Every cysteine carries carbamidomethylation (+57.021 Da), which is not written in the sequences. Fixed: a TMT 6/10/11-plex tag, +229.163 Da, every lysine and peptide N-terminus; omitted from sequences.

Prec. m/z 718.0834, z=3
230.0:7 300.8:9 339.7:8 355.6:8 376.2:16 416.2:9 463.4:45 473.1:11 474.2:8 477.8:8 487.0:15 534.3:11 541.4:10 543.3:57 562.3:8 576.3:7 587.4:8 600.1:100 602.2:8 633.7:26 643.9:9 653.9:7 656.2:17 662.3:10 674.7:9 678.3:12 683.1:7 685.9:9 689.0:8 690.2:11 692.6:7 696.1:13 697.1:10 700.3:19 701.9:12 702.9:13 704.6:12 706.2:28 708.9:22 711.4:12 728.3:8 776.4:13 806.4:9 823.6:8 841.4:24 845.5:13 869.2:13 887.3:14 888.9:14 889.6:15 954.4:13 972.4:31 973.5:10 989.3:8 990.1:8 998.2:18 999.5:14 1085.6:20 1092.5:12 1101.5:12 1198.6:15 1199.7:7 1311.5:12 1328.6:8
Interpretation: QELDEQILLLQHSK
Reliability: very strong, 99%
Mods: only the fixed ones | Monoisotopic mass: 2151.2305 Da | Measured neutral mass: 2151.228 Da | Order not shown by the fragments: Q1-Q6, Q11-H12
Identified fragments: 300.8 (y3^2+ or b3^2+) | 376.2 (y1) | 463.4 (y2) | 534.3 (y7^2+ or b7-H2O^2+) | 543.3 (b7^2+) | 656.2 (b9^2+) | 711.4 (y4-NH3) | 728.3 (y4) | 823.6 (y5-H2O) | 841.4 (y5) | 845.5 (b12^2+) | 954.4 (y6 or b6-H2O) | 972.4 (b6) | 973.5 (b6 M+1) | 1085.6 (b7) | 1198.6 (b8) | 1199.7 (b8 M+1) | 1311.5 (b9)

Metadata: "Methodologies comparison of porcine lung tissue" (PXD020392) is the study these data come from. Material from Sus scrofa domesticus was analysed. The enzyme used for digestion was trypsin. MS2 spectra: CID, acquired on Orbitrap Fusion Lumos. Fragments were measured at unit resolution, so match them within 0.5 m/z.